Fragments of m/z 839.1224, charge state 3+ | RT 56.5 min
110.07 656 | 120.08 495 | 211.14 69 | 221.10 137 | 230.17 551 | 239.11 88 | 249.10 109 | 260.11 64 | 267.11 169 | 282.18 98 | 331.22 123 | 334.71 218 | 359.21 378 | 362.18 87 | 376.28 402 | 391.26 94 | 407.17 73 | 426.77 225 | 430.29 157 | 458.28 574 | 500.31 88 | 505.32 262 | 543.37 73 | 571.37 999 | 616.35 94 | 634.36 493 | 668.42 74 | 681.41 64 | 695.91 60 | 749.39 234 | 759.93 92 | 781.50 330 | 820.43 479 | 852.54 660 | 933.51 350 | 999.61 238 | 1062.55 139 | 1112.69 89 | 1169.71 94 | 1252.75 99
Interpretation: [TMT6plex]-EVLPLAFLGM[Oxidation]HEIADEEK[TMT6plex]
Probability: 0.99
Calculated monoisotopic mass: 2514.3446 Da
Precursor mass error: +0.3 ppm
Share of listed intensity explained: 88%
Bonds covered: 16 of 17
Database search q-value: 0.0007
Protein match: Proteasome adapter and scaffold protein ECM29 (Ecpas, Q6PDI5)
Protein positions: 1475-1492
Species: Mus musculus
Neutral mass: 2514.345 Da
Assigned peaks: {"376.28": "y1", "505.32": "y2", "634.36": "y3", "749.39": "y4", "820.43": "y5", "933.51": "y6", "1062.55": "y7", "359.21": "b1", "458.28": "b2", "571.37": "b3", "668.42": "b4", "781.50": "b5", "852.54": "b6", "999.61": "b7", "1112.69": "b8", "1169.71": "b9", "616.35": "y3-H2O", "1252.75": "b10-CH4SO", "331.22": "a1", "430.29": "a2", "543.37": "a3", "211.14": "int LP", "239.11": "int HE-CO", "249.10": "int HE-H2O", "267.11": "int HE", "282.18": "int PLA", "110.07": "immonium H", "120.08": "immonium F", "230.17": "intact tag"}

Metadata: Sample: Mus musculus. Conditions of this sample: strain: C57BL/6 background; material: tibialis anterior muscle; health: mixed: healthy and Duchenne muscular dystrophy models; time: 16 weeks of age; multiplexed genotypes: wild type, mdx, mdx52 (3 mice each); fraction: IEF fraction 35. The proteins underwent trypsin digestion. MS2 spectra: HCD, acquired on Q Exactive.